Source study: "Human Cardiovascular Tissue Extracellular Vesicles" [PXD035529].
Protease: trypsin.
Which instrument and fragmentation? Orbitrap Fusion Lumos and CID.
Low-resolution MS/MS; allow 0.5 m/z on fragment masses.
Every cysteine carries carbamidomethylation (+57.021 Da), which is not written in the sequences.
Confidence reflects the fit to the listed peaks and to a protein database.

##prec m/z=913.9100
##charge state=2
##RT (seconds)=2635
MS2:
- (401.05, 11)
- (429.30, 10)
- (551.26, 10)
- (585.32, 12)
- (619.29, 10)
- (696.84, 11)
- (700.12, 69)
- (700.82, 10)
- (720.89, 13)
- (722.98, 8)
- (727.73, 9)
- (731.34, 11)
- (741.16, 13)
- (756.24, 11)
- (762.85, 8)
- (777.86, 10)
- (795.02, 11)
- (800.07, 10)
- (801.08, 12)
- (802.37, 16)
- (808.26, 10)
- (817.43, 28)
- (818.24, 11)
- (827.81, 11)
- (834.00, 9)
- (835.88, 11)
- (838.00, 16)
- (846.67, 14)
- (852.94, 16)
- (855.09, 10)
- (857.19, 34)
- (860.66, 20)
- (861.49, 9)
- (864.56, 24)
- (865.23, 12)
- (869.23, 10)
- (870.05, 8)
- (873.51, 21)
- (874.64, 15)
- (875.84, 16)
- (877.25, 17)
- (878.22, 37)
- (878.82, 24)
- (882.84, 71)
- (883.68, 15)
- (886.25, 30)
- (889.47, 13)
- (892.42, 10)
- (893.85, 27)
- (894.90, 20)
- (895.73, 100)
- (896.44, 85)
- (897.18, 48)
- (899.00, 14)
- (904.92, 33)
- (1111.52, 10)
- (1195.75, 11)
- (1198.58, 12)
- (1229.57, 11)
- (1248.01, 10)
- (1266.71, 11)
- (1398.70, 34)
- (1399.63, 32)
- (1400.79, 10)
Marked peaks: no assignments
Rank 1: not identified
Measured neutral mass: 1825.805 Da